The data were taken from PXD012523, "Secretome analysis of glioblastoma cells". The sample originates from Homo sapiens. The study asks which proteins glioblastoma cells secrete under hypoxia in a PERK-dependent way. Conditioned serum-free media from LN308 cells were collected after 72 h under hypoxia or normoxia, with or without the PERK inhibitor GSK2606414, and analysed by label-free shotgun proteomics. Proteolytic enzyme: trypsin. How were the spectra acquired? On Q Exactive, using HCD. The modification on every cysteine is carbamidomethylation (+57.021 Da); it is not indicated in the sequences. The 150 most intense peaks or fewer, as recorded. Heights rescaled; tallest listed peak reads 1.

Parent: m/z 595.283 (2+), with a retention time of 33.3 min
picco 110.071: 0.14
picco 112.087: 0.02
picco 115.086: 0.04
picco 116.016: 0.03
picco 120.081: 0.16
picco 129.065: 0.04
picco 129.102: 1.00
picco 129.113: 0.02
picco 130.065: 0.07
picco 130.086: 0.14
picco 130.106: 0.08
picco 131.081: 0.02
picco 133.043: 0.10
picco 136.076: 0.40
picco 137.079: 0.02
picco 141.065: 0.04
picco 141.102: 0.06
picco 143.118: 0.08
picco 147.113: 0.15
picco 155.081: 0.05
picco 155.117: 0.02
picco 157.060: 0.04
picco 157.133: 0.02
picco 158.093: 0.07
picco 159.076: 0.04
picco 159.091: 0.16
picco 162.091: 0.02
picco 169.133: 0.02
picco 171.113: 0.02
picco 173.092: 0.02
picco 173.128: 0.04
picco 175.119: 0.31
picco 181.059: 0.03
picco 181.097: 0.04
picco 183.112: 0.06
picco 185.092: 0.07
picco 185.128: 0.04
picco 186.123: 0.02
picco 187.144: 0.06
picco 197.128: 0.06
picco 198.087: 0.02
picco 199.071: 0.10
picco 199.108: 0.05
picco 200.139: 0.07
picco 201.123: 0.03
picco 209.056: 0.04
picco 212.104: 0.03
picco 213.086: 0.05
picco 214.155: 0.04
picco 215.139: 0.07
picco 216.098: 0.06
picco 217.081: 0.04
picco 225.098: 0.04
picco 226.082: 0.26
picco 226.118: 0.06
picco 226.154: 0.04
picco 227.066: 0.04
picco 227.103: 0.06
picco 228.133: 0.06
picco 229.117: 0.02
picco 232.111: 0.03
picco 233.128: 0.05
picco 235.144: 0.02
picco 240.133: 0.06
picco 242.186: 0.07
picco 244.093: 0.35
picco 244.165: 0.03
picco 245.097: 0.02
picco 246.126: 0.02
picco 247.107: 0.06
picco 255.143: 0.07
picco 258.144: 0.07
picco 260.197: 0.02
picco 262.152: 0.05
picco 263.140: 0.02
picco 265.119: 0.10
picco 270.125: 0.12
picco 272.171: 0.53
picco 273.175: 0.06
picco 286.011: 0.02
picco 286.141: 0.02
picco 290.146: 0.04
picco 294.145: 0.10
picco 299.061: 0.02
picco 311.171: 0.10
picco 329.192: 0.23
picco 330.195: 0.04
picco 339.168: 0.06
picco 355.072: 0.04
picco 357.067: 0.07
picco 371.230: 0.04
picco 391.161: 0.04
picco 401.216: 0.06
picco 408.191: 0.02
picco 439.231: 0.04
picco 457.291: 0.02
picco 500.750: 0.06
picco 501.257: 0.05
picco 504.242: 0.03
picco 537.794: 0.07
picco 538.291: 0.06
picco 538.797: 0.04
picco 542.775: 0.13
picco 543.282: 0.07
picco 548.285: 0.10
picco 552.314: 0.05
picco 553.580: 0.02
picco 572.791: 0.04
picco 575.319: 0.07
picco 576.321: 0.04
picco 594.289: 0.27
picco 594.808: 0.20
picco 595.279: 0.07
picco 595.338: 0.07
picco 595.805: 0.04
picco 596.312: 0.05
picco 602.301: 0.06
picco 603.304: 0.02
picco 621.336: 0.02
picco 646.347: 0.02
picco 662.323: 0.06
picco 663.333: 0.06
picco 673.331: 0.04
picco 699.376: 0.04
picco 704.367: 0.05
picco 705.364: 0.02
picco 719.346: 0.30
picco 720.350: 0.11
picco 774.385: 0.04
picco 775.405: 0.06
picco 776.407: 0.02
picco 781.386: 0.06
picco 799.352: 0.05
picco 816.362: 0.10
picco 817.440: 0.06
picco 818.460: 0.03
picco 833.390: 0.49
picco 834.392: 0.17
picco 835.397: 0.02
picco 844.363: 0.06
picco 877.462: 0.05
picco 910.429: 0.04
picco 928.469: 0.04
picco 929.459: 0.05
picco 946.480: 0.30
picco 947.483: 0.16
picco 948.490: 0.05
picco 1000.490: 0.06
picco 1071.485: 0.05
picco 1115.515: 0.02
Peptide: ENINGNFEPR, confident
Chemical formula: C50H76N16O18
Share of listed intensity explained: 35%
Cleavages seen: 8 of 9
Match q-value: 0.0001
Source protein: Isoform 3 of Autotaxin (ENPP2, Q13822-3)
Taxon: Homo sapiens
Measured neutral mass: 1188.551 Da
Residues the ladder does not order: E1-N2
Annotation:
- 112.087: imm. R-NH3
- 120.081: imm. F
- 129.113: imm. R
- 158.093: y1-NH3
- 175.119: y1
- 216.098: a2
- 226.082: b2-H2O
- 227.066: b2-NH3
- 244.093: b2
- 245.097: b2 isotope
- 255.143: y2-NH3
- 272.171: y2
- 273.175: y2 isotope
- 339.168: b3-H2O
- 391.161: internal NFE
- 401.216: y3
- 408.191: y7-H2O++
- 548.285: y4
- 595.279: precursor++
- 662.323: y5
- 719.346: y6
- 720.350: y6 isotope
- 816.362: y7-NH3
- 833.390: y7
- 834.392: y7 isotope
- 835.397: y7 2nd isotope
- 928.469: y8-H2O
- 929.459: y8-NH3
- 946.480: y8
- 947.483: y8 isotope
- 948.490: y8 2nd isotope